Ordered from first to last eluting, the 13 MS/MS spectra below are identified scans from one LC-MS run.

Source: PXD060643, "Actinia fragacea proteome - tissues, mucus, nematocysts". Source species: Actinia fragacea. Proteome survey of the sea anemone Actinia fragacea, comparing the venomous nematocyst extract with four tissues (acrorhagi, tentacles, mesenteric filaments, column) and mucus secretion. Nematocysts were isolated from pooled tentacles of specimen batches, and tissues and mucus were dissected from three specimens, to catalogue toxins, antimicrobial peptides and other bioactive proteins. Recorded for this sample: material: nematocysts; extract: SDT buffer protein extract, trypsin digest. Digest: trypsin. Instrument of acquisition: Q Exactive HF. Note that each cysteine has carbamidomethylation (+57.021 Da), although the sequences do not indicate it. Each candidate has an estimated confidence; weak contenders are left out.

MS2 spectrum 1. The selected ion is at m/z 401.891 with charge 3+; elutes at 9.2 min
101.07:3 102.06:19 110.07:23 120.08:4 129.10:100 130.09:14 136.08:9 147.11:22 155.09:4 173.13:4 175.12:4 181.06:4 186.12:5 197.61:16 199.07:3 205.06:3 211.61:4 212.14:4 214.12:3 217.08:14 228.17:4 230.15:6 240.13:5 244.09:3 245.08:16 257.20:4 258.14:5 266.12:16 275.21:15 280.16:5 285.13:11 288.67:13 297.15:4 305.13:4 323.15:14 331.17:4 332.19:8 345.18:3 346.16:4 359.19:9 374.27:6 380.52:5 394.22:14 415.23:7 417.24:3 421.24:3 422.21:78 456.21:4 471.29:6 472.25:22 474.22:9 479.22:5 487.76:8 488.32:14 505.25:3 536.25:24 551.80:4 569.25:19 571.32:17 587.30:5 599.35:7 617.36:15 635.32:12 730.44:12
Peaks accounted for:
147.11  y1
275.21  y2
374.27  y3
488.32  y4
617.36  y5
730.44  y6
487.76  y8(2+)
551.80  y9(2+)
230.15  b2
345.18  b3
474.22  b4
587.30  b5
129.10  y1-H2O
130.09  y1-NH3
257.20  y2-H2O
471.29  y4-NH3
599.35  y5-H2O
421.24  y7-H2O(2+)
212.14  b2-H2O
456.21  b4-H2O
102.06  immonium E
Candidate: TKDELENVKK (prob. 99%)

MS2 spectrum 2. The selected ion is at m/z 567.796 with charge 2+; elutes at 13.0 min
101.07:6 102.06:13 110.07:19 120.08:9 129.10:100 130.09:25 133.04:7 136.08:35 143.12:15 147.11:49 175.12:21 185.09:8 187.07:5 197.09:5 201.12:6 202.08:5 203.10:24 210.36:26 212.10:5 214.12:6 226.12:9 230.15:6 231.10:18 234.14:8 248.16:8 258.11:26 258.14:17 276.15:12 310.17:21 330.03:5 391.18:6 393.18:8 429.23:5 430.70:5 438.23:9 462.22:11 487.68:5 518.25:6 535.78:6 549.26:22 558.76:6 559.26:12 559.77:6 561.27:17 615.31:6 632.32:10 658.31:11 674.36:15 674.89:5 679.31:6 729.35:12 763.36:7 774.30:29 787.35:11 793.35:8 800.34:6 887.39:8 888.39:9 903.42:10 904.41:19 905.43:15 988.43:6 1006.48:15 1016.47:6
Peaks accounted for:
147.11  y1
276.15  y2
391.18  y3
462.22  y4
632.32  y6
763.36  y7
905.43  y9
1006.48  y10
230.15  b2
129.10  y1-H2O
130.09  y1-NH3
258.14  y2-H2O
102.06  immonium E
Candidate: KTAAMAVADEK (prob. 99%)

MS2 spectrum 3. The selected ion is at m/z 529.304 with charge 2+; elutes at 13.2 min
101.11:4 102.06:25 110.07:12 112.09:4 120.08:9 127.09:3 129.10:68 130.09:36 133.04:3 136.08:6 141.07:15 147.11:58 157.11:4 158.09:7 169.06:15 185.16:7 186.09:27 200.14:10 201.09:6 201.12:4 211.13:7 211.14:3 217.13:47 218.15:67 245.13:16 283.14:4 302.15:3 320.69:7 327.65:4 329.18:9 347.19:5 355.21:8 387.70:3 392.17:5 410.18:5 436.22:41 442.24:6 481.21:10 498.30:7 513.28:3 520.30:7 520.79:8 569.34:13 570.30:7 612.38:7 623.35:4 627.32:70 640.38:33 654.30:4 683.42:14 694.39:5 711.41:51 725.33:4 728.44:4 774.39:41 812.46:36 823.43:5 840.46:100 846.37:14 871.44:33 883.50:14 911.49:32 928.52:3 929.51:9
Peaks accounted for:
147.11  y1
218.15  y2
347.19  y3
498.30  b4
569.34  b5
640.38  b6
320.69  b6(2+)
711.41  b7
840.46  b8
911.49  b9
129.10  y1-H2O
130.09  y1-NH3
200.14  y2-H2O
201.12  y2-NH3
329.18  y3-H2O
623.35  b6-NH3
694.39  b7-NH3
823.43  b8-NH3
612.38  a6
683.42  a7
812.46  a8
883.50  a9
520.30  p-H2O(2+)
520.79  p-NH3(2+)
201.09  internal EA
101.11  immonium K
102.06  immonium E
112.09  immonium R-NH3
Candidate: RIVEAAAEAK (prob. 99%)

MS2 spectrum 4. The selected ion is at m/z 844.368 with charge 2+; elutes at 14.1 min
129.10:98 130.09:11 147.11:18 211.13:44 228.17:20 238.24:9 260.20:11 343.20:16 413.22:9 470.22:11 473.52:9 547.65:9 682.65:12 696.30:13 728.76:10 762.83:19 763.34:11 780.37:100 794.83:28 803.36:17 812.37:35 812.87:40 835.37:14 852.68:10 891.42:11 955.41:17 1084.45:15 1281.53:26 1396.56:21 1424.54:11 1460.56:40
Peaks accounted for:
147.11  y1
260.20  y2
696.30  y5
955.41  y8
1084.45  y9
1460.56  y12
794.83  y13(2+)
228.17  b2
343.20  b3
129.10  y1-H2O
130.09  y1-NH3
891.42  y8-CH4SO
1281.53  y11-CH4SO
1396.56  y12-CH4SO
762.83  y13-CH4SO(2+)
812.37  p-CH4SO(2+)
812.87  p-CH4SO(2+) M+1
Candidate: VKDTCEGTTM[Oxidation]CEIK (prob. 99%)

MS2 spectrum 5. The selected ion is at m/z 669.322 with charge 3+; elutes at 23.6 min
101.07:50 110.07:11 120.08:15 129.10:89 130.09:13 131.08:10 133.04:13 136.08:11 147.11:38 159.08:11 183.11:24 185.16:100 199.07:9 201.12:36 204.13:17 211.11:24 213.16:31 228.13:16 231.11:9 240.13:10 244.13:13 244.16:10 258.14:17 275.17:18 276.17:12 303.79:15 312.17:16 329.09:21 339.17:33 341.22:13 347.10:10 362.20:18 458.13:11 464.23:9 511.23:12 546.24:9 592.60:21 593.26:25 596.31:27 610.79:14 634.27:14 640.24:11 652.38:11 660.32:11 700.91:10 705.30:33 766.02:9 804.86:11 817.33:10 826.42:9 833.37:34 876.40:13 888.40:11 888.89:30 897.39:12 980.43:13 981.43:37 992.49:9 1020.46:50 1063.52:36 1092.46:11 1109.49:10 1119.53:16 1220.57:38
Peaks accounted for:
147.11  y1
204.13  y2
362.20  y4
1020.46  y10
1119.53  y11
1220.57  y12
610.79  y12(2+)
660.32  y13(2+)
804.86  y15(2+)
833.37  y16(2+)
897.39  y17(2+)
213.16  b2
341.22  b3
129.10  y1-H2O
130.09  y1-NH3
888.40  y17-H2O(2+)
888.89  y17-NH3(2+)
185.16  a2
240.13  internal TVG-H2O
258.14  internal TVG
329.09  internal GCE-H2O
347.10  internal GCE
101.07  immonium Q
133.04  immonium C(cam)
Candidate: VIQGCEVTVGQDKDDGTGK (prob. 99%)

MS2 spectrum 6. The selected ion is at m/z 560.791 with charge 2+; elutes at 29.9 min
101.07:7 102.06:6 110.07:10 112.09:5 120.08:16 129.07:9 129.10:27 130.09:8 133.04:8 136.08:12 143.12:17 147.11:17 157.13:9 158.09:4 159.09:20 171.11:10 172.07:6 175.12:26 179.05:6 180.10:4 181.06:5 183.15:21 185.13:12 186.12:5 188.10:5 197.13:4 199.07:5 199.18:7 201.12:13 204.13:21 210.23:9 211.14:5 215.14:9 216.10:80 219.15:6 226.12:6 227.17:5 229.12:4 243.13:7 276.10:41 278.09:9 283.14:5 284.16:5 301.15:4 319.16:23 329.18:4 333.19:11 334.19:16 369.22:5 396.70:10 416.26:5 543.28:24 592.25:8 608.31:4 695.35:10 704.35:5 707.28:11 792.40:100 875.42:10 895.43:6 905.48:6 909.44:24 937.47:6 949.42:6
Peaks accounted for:
175.12  y1
608.31  y5
695.35  y6
792.40  y7
396.70  y7(2+)
905.48  y8
216.10  b2
329.18  b3
158.09  y1-NH3
199.07  b2-NH3
188.10  a2
112.09  immonium R-NH3
120.08  immonium F
Candidate: TNIPSNTAFR (prob. 99%)

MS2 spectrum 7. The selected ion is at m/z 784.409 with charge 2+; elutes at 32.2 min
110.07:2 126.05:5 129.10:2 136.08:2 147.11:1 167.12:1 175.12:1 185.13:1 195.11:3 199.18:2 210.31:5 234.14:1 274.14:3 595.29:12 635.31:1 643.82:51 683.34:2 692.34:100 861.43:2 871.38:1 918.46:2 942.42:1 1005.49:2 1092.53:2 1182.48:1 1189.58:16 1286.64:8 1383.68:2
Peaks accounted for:
175.12  y1
861.43  y9
918.46  y10
1005.49  y11
1092.53  y12
1189.58  y13
595.29  y13(2+)
1286.64  y14
643.82  y14(2+)
1383.68  y15
692.34  y15(2+)
185.13  b2
683.34  y15-H2O(2+)
167.12  b2-H2O
195.11  internal PP
Candidate: LAPPPSSGGSASPLSSR (prob. 99%)

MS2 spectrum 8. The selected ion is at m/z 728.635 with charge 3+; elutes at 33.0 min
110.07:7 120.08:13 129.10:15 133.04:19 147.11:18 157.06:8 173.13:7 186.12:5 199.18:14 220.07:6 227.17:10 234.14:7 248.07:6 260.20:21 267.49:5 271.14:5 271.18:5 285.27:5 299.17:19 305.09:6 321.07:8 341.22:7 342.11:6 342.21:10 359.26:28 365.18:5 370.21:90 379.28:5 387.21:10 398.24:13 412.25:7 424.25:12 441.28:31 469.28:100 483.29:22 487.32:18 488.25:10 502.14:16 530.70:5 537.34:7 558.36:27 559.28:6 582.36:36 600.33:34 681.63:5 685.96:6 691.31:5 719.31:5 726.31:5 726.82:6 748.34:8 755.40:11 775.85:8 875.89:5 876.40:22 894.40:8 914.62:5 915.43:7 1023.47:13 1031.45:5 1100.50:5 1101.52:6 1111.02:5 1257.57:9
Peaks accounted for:
147.11  y1
234.14  y2
365.18  y3
894.40  y9
1031.45  y10
726.31  y14(2+)
775.85  y15(2+)
875.89  y17(2+)
248.07  b2
305.09  b3
129.10  y1-H2O
876.40  y9-H2O
133.04  a1
220.07  a2
110.07  immonium H
120.08  immonium F
726.82  y14(2+) M+1
Candidate: CSGEAEVDFASHSDAQAGMSK (prob. 99%)

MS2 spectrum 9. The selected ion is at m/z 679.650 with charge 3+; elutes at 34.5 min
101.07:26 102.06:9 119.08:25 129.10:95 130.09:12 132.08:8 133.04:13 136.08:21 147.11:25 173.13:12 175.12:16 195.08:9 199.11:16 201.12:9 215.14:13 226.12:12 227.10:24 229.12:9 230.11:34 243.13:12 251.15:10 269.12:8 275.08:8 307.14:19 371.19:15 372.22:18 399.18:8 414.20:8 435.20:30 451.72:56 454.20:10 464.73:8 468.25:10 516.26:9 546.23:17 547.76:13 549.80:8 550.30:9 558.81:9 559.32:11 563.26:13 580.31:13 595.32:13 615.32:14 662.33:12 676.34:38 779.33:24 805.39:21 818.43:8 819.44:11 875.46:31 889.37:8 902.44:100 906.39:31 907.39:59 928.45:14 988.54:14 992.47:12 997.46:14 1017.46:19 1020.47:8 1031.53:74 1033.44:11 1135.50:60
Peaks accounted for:
147.11  y1
307.14  y2
435.20  y4
563.26  y5
676.34  y6
805.39  y7
902.44  y8
451.72  y8(2+)
1017.46  y9
230.11  b2
779.33  b6
907.39  b7
454.20  b7(2+)
1020.47  b8
1135.50  b9
129.10  y1-H2O
130.09  y1-NH3
546.23  y5-NH3
992.47  a8
199.11  internal PE-CO
201.12  internal LD-CO
215.14  internal EL-CO
227.10  internal PE
229.12  internal LD
243.13  internal EL
371.19  internal ELQ
468.25  internal PELQ
101.07  immonium Q
102.06  immonium E
133.04  immonium C(cam)
136.08  immonium Y
Candidate: TQYRDDQLDPELQGACK (prob. 99%)

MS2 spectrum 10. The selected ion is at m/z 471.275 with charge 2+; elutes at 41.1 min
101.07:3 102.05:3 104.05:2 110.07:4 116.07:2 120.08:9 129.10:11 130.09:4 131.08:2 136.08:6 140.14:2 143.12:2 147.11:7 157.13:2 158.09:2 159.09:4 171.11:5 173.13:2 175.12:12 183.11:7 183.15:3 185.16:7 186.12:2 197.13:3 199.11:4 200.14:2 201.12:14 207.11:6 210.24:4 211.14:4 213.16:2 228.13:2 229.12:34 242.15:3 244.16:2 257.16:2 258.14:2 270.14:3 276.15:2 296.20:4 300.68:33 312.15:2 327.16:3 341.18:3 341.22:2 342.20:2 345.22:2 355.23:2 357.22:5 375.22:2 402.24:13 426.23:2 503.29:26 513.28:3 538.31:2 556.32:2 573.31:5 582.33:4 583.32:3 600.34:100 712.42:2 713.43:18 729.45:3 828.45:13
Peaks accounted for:
175.12  y1
345.22  y3
402.24  y4
503.29  y5
600.34  y6
300.68  y6(2+)
713.43  y7
357.22  y7(2+)
828.45  y8
229.12  b2
342.20  b3
158.09  y1-NH3
257.16  y2-NH3
582.33  y6-H2O
583.32  y6-NH3
201.12  a2
143.12  internal AV-CO
171.11  internal AV
183.15  internal LP-CO
199.11  internal PT
211.14  internal LP
228.13  internal GAV
327.16  internal PTGA
426.23  internal PTGAV
Candidate: LDLPTGAVR (prob. 99%)

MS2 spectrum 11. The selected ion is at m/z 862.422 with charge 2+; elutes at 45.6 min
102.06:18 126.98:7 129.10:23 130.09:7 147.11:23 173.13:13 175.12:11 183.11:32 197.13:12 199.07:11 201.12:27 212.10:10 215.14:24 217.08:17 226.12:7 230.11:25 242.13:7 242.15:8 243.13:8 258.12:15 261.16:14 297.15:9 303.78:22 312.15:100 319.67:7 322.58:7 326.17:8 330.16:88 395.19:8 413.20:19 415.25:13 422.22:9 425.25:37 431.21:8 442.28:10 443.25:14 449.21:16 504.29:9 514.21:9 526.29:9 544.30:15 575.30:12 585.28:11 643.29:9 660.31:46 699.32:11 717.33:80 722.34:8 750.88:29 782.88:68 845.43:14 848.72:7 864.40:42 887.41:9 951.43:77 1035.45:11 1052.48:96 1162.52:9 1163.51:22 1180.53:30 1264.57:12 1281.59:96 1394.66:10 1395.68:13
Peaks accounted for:
147.11  y1
261.16  y2
449.21  y4
660.31  y6
717.33  y7
864.40  y8
951.43  y9
1052.48  y10
1180.53  y11
1281.59  y12
1394.66  y13
201.12  b2
330.16  b3
443.25  b4
544.30  b5
129.10  y1-H2O
130.09  y1-NH3
643.29  y6-NH3
1035.45  y10-NH3
1162.52  y11-H2O
1163.51  y11-NH3
1264.57  y12-NH3
183.11  b2-H2O
312.15  b3-H2O
526.29  b5-H2O
173.13  a2
415.25  a4
197.13  internal IT-H2O
199.07  internal SE-H2O
212.10  internal PN
215.14  internal IT
217.08  internal SE
230.11  internal TQ
243.13  internal EI
431.21  internal SEIT
514.21  internal PNGMN
102.06  immonium E
Candidate: LSEITQTSFGPNGMNK (prob. 99%)

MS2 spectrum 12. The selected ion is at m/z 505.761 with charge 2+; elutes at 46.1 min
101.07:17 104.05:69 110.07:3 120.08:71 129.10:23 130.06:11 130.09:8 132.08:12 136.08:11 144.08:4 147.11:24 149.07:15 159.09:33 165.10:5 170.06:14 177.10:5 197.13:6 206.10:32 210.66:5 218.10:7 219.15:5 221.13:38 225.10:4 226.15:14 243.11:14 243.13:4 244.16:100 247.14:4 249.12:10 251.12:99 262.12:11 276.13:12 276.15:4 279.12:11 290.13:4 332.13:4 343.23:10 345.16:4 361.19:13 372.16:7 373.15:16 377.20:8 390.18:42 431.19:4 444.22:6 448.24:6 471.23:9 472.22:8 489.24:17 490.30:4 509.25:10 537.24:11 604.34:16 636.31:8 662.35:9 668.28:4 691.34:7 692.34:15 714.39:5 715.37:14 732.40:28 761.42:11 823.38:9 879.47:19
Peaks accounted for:
147.11  y1
244.16  y2
343.23  y3
490.30  y4
604.34  y5
732.40  y6
879.47  y7
279.12  b2
668.28  b5
129.10  y1-H2O
130.09  y1-NH3
226.15  y2-H2O
715.37  y6-NH3
251.12  a2
197.13  internal VP
219.15  internal FV-CO
243.11  internal QN
247.14  internal FV
262.12  internal NF
276.13  internal FQ
361.19  internal NFV
390.18  internal FQN
489.24  internal QNFV
537.24  internal FQNF
101.07  immonium Q
104.05  immonium M
120.08  immonium F
Candidate: MFQNFVPK (prob. 99%)

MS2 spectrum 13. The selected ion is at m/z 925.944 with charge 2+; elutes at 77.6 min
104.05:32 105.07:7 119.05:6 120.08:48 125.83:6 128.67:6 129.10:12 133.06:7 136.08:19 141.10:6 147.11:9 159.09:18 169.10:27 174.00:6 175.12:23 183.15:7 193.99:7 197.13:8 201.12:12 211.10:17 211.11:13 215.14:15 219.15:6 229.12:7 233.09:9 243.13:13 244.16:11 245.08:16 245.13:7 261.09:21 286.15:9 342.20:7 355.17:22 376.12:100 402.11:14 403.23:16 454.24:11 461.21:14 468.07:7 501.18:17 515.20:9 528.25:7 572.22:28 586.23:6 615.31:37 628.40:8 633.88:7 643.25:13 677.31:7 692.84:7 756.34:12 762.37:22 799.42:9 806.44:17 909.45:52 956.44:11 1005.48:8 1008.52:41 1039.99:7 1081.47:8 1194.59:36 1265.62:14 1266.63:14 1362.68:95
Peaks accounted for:
175.12  y1
403.23  y3
615.31  y5
762.37  y6
909.45  y7
1008.52  y8
1194.59  y9
1265.62  y10
1362.68  y11
261.09  b2
376.12  b3
286.15  y2-H2O
233.09  a2
141.10  internal PA-CO
169.10  internal PA
201.12  internal DL-CO
229.12  internal DL
245.08  internal ED
245.13  internal FP
355.17  internal PAW
454.24  internal PAWV
104.05  immonium M
120.08  immonium F
159.09  immonium W
1266.63  y10 M+1
Candidate: MEDLPAWVFFPDVER (prob. 99%)